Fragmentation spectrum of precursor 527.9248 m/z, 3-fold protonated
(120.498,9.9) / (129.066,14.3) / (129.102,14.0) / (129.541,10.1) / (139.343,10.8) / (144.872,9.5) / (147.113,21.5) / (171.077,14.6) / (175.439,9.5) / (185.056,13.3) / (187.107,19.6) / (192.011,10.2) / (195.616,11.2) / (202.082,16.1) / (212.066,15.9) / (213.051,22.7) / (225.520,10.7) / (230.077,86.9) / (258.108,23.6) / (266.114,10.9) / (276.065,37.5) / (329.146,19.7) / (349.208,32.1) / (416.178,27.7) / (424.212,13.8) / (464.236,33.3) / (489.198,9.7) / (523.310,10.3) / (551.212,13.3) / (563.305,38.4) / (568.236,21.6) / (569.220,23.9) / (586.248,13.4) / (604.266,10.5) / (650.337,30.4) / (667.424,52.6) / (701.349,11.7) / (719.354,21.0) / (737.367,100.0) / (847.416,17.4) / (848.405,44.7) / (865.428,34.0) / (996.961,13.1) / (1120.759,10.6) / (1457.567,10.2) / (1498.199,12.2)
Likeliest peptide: DNVSSTIQSSVDTTK
ID confidence: 0.99
Could also be: none found
Calculated mass: 1580.7530 Da
Bonds covered: 10 of 14
Protein match: Perilipin-4-like isoform X1 (LOC113502218, A0A7E5WFK9)
Residues: 394-408
Species: Trichoplusia ni
Measured neutral mass: 1580.753 Da
Fragment assignments: y_1-H2O = 129.10, y_1 = 147.11, internal-VS = 187.11, a_2 = 202.08, b_2-H2O = 212.07, b_2-NH3 = 213.05, b_2 = 230.08, b_3 = 329.15, y_3 = 349.21, b_4 = 416.18, y_8-H2O^2 = 424.21, y_4 = 464.24, y_5 = 563.31, b_6-H2O = 586.25, y_6 = 650.34, y_7-H2O = 719.35, y_7 = 737.37, y_8-H2O = 847.42, y_8-NH3 = 848.41, y_8 = 865.43

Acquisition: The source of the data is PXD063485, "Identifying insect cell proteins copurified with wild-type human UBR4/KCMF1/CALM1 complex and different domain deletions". Source species: Trichoplusia ni. Recorded for this sample: strain: High Five cells; material: purified recombinant human UBR4/KCMF1/CALM1 complex with copurified insect proteins; extract: HisTrap affinity and size-exclusion purification. Protein cleavage by trypsin. The instrument in this experiment was Orbitrap Exploris 480; ions were fragmented by HCD.